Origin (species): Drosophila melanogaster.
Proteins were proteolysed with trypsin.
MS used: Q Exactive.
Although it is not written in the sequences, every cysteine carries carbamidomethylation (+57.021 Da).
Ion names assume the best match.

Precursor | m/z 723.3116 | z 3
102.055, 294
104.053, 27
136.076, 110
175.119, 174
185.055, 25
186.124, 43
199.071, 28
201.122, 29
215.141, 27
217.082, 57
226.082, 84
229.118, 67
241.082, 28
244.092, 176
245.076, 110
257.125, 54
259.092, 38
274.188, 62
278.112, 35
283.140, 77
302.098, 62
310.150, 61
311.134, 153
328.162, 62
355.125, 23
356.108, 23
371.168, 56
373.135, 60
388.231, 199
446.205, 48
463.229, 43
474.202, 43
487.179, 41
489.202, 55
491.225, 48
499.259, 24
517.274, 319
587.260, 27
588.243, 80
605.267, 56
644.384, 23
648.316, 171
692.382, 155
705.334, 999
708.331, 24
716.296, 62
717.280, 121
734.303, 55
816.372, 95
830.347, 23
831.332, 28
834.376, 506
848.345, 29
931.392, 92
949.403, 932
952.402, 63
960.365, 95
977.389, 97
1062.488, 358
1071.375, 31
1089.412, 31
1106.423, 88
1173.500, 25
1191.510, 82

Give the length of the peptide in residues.
Peptide length = 19 residues.

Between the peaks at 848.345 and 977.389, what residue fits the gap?
The spacing comes out at 129.044. That corresponds to glutamate (E), residue mass 129.043.

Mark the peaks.
102.06 (imm. E) | 104.05 (imm. M) | 136.08 (imm. Y) | 175.12 (y1) | 201.12 (int. LD-CO) | 217.08 (int. DE-CO) | 226.08 (int. NE-H2O) | 229.12 (int. LD) | 241.08 (int. EE-H2O) | 244.09 (int. NE) | 245.08 (int. DE) | 257.13 (b3) | 259.09 (int. EE) | 274.19 (y2) | 278.11 (int. YN) | 302.10 (int. DEG) | 310.15 (b4-H2O) | 311.13 (b4-NH3) | 328.16 (b4) | 355.13 (int. ENE-H2O) | 373.14 (int. ENE) | 388.23 (y3) | 463.23 (a5) | 474.20 (b5-NH3) | 487.18 (int. NENE) | 491.23 (b5) | 499.26 (y4-H2O) | 517.27 (y4) | 587.26 (b6-H2O) | 588.24 (b6-NH3) | 605.27 (b6) | 648.32 (y5) | 705.33 (y6) | 716.30 (b7-H2O) | 717.28 (b7-NH3) | 734.30 (b7) | 816.37 (y7-H2O) | 830.35 (b8-H2O) | 831.33 (b8-NH3) | 834.38 (y7) | 848.35 (b8) | 931.39 (y8-H2O) | 949.40 (y8) | 960.37 (b9-NH3) | 977.39 (b9) | 1062.49 (y9) | 1089.41 (b10-NH3) | 1106.42 (b10)

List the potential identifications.
QGAAYNENEELDEGMENVR - high

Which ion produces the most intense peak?
m/z: 705.334 | Ion: y6 | Description: the last 6 residues (GMENVR), charge 1+